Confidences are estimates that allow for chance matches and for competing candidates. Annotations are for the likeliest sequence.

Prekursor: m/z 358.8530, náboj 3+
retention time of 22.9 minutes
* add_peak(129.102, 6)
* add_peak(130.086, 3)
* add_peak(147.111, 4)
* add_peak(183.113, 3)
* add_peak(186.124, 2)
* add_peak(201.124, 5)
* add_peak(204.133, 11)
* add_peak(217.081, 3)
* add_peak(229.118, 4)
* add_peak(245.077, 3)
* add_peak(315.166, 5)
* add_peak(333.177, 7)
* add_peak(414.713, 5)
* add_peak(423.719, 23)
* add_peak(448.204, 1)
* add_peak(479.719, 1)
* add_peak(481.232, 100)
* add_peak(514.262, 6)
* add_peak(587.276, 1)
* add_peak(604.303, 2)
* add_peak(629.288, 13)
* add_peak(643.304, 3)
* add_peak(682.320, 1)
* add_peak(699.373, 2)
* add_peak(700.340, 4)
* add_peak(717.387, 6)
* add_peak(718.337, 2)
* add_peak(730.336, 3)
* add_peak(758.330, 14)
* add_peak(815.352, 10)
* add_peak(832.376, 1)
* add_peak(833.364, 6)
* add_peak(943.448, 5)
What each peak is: 147.111 [y1 +K], 204.133 [y2 +G], 333.177 [y3 +E], 448.204 [y4 +D], 604.303 [y5 +R], 717.387 [y6 +L], 423.719 [y7 2+ +E], 481.232 [y8 2+ +D], 229.118 [b2 +LD], 129.102 [y1-H2O], 130.086 [y1-NH3], 186.124 [y2-H2O], 315.166 [y3-H2O], 587.276 [y5-NH3], 699.373 [y6-H2O], 414.713 [y7-H2O 2+], 943.448 [y8-H2O], 201.124 [a2], 217.081 [internal DE-CO], 245.077 [internal DE], 514.262 [internal DELR]
Candidate sequences:
  LDELRDEGK (confidence 99%)
Modifications: none | Theoretical neutral mass: 1073.5353 Da | Precursor error: +1.7 ppm | Intensity explained: 77% | Bond coverage: 8 of 8 | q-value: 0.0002 | From protein: Albumin (ALB, P02768) | Location: 206-214 | Residues the ladder does not order: none

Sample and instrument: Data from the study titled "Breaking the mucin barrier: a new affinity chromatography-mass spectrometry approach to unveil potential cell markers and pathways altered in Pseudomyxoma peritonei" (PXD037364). Organisms in this study: Homo sapiens and Trypanosoma cruzi cruzi. Mucin homogenised, Con A then albumin/IgG depletion columns, acetone precipitation, EasyPep trypsin digestion; nanoLC on TripleTOF 6600+, pooled DDA runs for spectral library, samples by SWATH DIA. Proteins were proteolysed with trypsin. These spectra were measured on TripleTOF 6600.